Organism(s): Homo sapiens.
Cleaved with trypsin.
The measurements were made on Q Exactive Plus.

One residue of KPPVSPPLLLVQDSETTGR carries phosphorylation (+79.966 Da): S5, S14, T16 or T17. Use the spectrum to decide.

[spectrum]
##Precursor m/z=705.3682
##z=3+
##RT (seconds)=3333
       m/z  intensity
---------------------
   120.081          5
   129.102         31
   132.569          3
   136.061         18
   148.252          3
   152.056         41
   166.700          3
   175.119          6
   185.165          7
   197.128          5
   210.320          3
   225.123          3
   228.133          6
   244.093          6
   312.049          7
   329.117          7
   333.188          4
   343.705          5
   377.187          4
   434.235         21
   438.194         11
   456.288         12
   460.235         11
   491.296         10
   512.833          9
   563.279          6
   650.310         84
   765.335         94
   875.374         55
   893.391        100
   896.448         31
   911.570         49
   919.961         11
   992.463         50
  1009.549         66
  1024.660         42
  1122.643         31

Result: site S5, KPPVS[+79.9663]PPLLLVQDSETTGR. Putting the modification on S5 matches y6 at 650.310, y7 at 765.335 and y8 at 893.391; putting it on S14 does not. The assignment to S5 agrees with y6 at 650.310, y7 at 765.335 and y8 at 893.391, while the assignment to T16 does not. S5, not T17, is consistent with y6 at 650.310, y7 at 765.335 and y8 at 893.391.

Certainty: 0.99
What each peak is:
mz,ion
175.119,y1
333.188,y3
434.235,y4
563.279,y5
650.310,y6
765.335,y7
893.391,y8
992.463,y9
1009.549,b9
1122.643,b10
875.374,y8-H2O
438.194,y8-H2O(2+)
491.296,b5-H3PO4
911.570,b9-H3PO4
456.288,b9-H3PO4(2+)
1024.660,b10-H3PO4
512.833,b10-H3PO4(2+)
197.128,internal-PV
228.133,internal-VQ
244.093,internal-QD